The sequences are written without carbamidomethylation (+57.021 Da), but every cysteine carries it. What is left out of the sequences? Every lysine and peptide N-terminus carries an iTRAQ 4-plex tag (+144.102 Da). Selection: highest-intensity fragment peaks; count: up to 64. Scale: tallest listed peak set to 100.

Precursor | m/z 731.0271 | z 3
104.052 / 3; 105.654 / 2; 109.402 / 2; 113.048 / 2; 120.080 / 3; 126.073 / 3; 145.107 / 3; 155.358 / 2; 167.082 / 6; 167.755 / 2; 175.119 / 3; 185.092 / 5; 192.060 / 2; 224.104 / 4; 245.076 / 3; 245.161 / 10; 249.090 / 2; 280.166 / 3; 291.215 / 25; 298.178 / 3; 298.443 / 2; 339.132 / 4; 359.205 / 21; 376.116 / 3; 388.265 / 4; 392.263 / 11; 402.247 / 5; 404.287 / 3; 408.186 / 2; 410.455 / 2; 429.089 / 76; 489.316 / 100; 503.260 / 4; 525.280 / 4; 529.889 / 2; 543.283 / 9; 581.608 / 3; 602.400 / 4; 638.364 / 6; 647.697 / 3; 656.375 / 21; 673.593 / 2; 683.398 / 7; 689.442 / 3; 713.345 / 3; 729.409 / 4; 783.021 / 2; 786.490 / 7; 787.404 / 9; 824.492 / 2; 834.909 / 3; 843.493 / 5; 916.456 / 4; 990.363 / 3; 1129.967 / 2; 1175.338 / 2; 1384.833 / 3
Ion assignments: 291.215 y1, 392.263 y2, 489.316 y3, 245.161 y3^2+, 602.400 y4, 689.442 y5, 786.490 y6, 359.205 b2, 543.283 b4, 656.375 b5, 787.404 b6, 916.456 b7, 525.280 b4-18, 638.364 b5-18, 167.082 internal PS-18, 185.092 internal PS, 245.076 internal ED, 280.166 internal PSL-18, 298.178 internal PSL, 376.116 internal MED, 104.052 imm. M, 145.107 cleaved tag
Top hit: VDPSLMEDSDDGPSLPTK
How sure: 99%
PTMs: only the fixed ones; Elemental formula: C87[13C]6H151N21[15N]2O35S; Backbone bonds with an ion: 11 of 17; From protein: Protein RER1 (RER1, O15258); Residues: 87-104; Neutral mass: 2190.059 Da; Order not fixed by the main ion series: V1-D2, P3-S4, D8-G12

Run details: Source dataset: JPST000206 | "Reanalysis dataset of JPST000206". The sample under study is from Homo sapiens. IMAC phosphopeptide enrichment, iTRAQ labelling (metastatic 116/117, parent 114/115), SCX fractionation, reversed-phase LC-MS/MS on LTQ Orbitrap Velos with HCD or CID fragmentation. Conditions of this sample: strain: HCT116; material: cells; extract: IMAC phosphopeptide enrichment; itraq mix: metastatic clone (116, 117) and non-metastatic parent clone (114, 115). Peptides were generated by digestion with trypsin. Data were collected on LTQ Orbitrap Velos.